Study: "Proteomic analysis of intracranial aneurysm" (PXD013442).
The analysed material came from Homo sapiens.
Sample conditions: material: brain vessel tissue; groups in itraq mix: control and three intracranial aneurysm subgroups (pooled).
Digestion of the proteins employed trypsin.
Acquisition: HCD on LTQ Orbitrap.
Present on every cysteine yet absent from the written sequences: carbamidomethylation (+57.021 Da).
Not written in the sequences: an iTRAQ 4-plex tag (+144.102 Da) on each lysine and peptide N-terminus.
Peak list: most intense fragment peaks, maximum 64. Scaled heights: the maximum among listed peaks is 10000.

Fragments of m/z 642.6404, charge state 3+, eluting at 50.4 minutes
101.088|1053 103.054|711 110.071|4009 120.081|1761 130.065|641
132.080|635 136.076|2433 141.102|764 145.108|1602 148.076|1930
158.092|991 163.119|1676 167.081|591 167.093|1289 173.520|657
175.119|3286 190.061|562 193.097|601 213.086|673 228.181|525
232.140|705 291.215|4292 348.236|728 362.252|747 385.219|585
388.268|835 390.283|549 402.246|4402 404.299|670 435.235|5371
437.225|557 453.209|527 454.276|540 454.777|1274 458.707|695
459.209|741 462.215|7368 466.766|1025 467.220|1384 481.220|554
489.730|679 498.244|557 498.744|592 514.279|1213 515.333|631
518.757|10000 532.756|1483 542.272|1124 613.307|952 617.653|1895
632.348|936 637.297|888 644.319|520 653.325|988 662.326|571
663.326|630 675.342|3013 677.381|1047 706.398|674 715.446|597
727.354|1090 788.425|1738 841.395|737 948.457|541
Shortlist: {"SFYANNHCIGTDLNR": 0.99}
Modified residues: only the fixed ones | Calculated mass: 1924.8972 Da | Share of listed intensity explained: 42% | Backbone bonds with an ion: 10 of 14
Ions assigned: 462.22 (y12^3), 402.25 (y3), 110.07 (imm H), 175.12 (y1), 675.34 (y6), 136.08 (imm Y), 120.08 (imm F), 788.43 (y7), 145.11 (intact tag), 514.28 (a3), 542.27 (b3), 727.35 (b5), 158.09 (y1-NH3), 613.31 (b4), 841.40 (b6), 232.14 (b1), 489.73 (b7^2), 385.22 (y3-NH3), 481.22 (b7-NH3^2), 948.46 (y8)